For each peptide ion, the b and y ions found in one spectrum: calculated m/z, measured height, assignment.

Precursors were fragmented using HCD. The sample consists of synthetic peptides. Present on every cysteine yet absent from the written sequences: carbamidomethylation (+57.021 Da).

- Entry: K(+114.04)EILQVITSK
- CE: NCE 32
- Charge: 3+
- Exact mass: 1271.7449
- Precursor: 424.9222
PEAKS
mass=147.11, height=18 <y1> | mass=224.64, height=3 <y4++> | mass=234.14, height=47 <y2> | mass=299.68, height=2 <b4++> | mass=335.19, height=85 <y3> |
mass=338.21, height=1 <y6++> | mass=363.71, height=2 <b5++> | mass=372.19, height=38 <b2> | mass=448.28, height=62 <y4> | mass=485.27, height=100 <b3> |
mass=547.34, height=50 <y5> | mass=598.36, height=40 <b4> | mass=675.40, height=23 <y6> | mass=726.41, height=21 <b5> | mass=788.49, height=7 <y7> |
mass=825.48, height=6 <b6>

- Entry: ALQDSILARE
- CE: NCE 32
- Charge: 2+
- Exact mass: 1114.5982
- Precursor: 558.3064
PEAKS
mass=185.13, height=26 <b2> | mass=304.16, height=11 <y2> | mass=313.19, height=7 <b3> | mass=375.20, height=36 <y3> | mass=428.21, height=2 <b4> |
mass=466.25, height=5 <y8++> | mass=488.28, height=66 <y4> | mass=515.25, height=3 <b5> | mass=522.79, height=1 <y9++> | mass=601.37, height=24 <y5> |
mass=688.40, height=66 <y6> | mass=803.43, height=100 <y7> | mass=931.48, height=71 <y8>

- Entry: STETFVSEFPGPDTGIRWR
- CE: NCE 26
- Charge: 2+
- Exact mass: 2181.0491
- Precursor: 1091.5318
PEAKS
mass=175.12, height=13 <y1> | mass=361.20, height=7 <y2> | mass=577.81, height=9 <y10++> | mass=651.34, height=34 <y11++> | mass=665.31, height=9 <b6> |
mass=759.38, height=10 <y13++> | mass=788.45, height=100 <y6> | mass=881.39, height=13 <b8> | mass=932.97, height=36 <y16++> | mass=1028.46, height=28 <b9> |
mass=1154.61, height=17 <y10> | mass=1301.67, height=11 <y11> | mass=1394.61, height=28 <b13>

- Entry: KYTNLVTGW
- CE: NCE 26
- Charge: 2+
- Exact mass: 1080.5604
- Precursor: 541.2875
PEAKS
mass=205.10, height=91 <y1> | mass=262.12, height=100 <y2> | mass=292.17, height=3 <b2> | mass=310.67, height=1 <b5++> | mass=360.21, height=4 <b6++> |
mass=363.17, height=57 <y3> | mass=393.21, height=5 <b3> | mass=410.73, height=5 <b7++> | mass=462.23, height=14 <y4> | mass=507.26, height=6 <b4> |
mass=575.32, height=5 <y5> | mass=620.34, height=29 <b5> | mass=719.41, height=74 <b6> | mass=790.41, height=2 <y7> | mass=820.46, height=66 <b7> |
mass=877.48, height=54 <b8>

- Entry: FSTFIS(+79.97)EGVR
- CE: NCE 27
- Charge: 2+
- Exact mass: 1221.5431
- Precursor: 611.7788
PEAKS
mass=175.12, height=58 <y1> | mass=235.11, height=85 <b2> | mass=331.21, height=33 <y3> | mass=336.16, height=14 <b3> | mass=444.20, height=25 <y7++> |
mass=460.25, height=27 <y4> | mass=483.22, height=17 <b4> | mass=494.73, height=53 <y8++> | mass=627.25, height=100 <y5> | mass=740.33, height=59 <y6> |
mass=887.40, height=76 <y7> | mass=988.45, height=75 <y8> | mass=1075.48, height=36 <y9>

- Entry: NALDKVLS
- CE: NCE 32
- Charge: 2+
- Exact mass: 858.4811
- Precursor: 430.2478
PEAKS
mass=106.05, height=66 <y1> | mass=186.09, height=100 <b2> | mass=219.13, height=30 <y2> | mass=299.17, height=49 <b3> | mass=318.20, height=4 <y3> |
mass=414.20, height=15 <b4> | mass=446.30, height=21 <y4> | mass=542.29, height=11 <b5> | mass=561.32, height=88 <y5> | mass=641.36, height=59 <b6> |
mass=674.41, height=37 <y6> | mass=745.45, height=12 <y7> | mass=754.45, height=6 <b7>

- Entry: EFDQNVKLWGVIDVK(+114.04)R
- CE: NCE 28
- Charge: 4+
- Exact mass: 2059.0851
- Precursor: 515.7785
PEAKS
mass=175.12, height=8 <y1> | mass=258.67, height=7 <y3++> | mass=277.12, height=3 <b2> | mass=316.18, height=4 <y4++> | mass=362.87, height=3 <y8+++> |
mass=372.72, height=27 <y5++> | mass=417.26, height=27 <y2> | mass=422.26, height=5 <y6++> | mass=450.77, height=7 <y7++> | mass=516.33, height=44 <y3> |
mass=543.81, height=6 <y8++> | mass=595.33, height=10 <y14+++> | mass=609.30, height=13 <b10++> | mass=631.35, height=100 <y4> | mass=664.40, height=5 <y10++> |
mass=733.32, height=5 <b6> | mass=744.44, height=45 <y5> | mass=770.95, height=5 <y12++> | mass=843.50, height=4 <y6> | mass=900.53, height=9 <y7> |
mass=1217.59, height=3 <b10>